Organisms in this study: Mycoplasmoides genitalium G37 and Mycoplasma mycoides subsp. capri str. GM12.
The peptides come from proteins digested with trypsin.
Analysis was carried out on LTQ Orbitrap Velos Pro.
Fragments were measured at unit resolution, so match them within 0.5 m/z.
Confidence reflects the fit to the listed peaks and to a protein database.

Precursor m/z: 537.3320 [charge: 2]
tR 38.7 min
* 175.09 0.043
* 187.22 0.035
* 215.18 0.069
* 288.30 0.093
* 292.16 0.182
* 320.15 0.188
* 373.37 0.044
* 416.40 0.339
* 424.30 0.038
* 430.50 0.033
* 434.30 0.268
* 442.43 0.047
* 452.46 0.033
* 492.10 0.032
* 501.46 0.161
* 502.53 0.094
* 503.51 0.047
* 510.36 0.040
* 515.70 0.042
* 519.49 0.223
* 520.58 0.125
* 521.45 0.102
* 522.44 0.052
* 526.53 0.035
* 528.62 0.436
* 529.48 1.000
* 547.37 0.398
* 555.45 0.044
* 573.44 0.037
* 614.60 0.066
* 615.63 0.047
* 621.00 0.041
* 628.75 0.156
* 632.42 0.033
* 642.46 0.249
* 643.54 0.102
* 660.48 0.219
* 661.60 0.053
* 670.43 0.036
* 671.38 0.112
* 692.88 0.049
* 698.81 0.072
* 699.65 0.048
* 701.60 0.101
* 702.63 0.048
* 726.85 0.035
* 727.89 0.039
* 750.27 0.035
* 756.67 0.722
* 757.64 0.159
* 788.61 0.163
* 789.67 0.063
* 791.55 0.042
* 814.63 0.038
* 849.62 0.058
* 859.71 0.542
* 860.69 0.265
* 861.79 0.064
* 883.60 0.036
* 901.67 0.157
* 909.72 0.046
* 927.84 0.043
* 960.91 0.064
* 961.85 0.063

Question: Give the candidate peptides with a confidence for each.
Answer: ITASSIGALLK - 0.99

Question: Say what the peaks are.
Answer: [(501.46, "y5"), (614.60, "y6 +I"), (701.60, "y7 +S"), (788.61, "y8 +S"), (859.71, "y9 +A"), (430.50, "y9²⁺"), (215.18, "b2 +IT"), (573.44, "b6"), (814.63, "b9 +GAL"), (442.43, "b5-H2O"), (555.45, "b6-H2O"), (909.72, "b10-H2O"), (187.22, "a2"), (528.62, "parent-H2O²⁺"), (702.63, "y7 13C"), (789.67, "y8 13C"), (860.69, "y9 13C")]